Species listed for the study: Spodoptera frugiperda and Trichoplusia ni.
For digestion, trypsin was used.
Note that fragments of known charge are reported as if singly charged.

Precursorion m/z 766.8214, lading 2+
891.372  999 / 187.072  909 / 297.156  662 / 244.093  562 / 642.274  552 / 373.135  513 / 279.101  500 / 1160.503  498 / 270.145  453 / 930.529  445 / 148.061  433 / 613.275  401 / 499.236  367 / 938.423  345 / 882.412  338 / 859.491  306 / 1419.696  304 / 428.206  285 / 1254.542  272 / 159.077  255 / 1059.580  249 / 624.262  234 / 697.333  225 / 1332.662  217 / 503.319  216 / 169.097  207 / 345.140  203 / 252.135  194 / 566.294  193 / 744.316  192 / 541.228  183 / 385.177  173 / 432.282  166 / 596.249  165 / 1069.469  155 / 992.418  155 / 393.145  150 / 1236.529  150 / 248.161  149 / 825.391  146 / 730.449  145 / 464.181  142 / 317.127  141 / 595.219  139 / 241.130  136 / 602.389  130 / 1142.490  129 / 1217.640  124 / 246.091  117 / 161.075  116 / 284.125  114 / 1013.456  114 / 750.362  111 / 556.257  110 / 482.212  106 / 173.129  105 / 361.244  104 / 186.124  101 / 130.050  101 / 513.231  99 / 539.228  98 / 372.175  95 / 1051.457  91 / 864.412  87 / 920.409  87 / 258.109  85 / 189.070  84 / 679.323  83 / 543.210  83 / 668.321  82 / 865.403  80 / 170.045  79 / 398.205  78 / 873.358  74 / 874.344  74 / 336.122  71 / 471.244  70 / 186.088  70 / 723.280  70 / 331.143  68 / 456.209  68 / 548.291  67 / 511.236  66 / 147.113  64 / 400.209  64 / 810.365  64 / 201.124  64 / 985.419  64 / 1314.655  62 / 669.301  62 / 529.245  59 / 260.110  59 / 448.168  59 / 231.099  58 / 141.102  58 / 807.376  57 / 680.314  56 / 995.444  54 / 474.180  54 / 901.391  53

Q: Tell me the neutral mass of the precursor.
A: First m/z − 1.00728, then × 2: 1531.628 Da.

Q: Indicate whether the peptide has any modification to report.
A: No reportable modification.

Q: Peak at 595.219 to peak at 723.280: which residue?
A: The distance between the peaks is 128.061, which fits the residue mass of glutamine (Q), 128.059.

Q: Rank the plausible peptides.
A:
  DAGEPATPAQMAGGME, probability 99%

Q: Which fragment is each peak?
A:
y1 148.061
y2 279.101
y3 336.122
y4 393.145
y5 464.181
y6 595.219
y7 723.280
y9 891.372
y10 992.418
y12 1160.503
b2 187.072
b3 244.093
b4 373.135
b6 541.228
b7 642.274
b9 810.365
b10 938.423
b11 1069.469
b14 1254.542
y1-H2O 130.050
y9-H2O 873.358
y9-NH3 874.344
y12-H2O 1142.490
b7-H2O 624.262
b10-H2O 920.409
b11-H2O 1051.457
b14-H2O 1236.529
a2 159.077
a4 345.140
a6 513.231
internal PA-CO 141.102
internal GM-CO 161.075
internal PA 169.097
internal AGG 186.088
internal GM 189.070
internal GGM 246.091
internal PAT-H2O 252.135
internal AGE 258.109
internal PAT 270.145
internal GEP 284.125
internal PAQ 297.156
internal MAGG 317.127
internal AQM 331.143
internal TPAQ 398.205
internal PAQMA 499.236
internal PAQMAG 556.257
internal PATPAQ 566.294

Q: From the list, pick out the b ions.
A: b2, b3, b4, b6, b7, b9, b10, b11 and b14.

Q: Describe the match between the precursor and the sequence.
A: The error is 0.0 ppm relative to the theoretical m/z of 766.8214.

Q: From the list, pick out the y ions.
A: y1, y2, y3, y4, y5, y6, y7, y9, y10 and y12.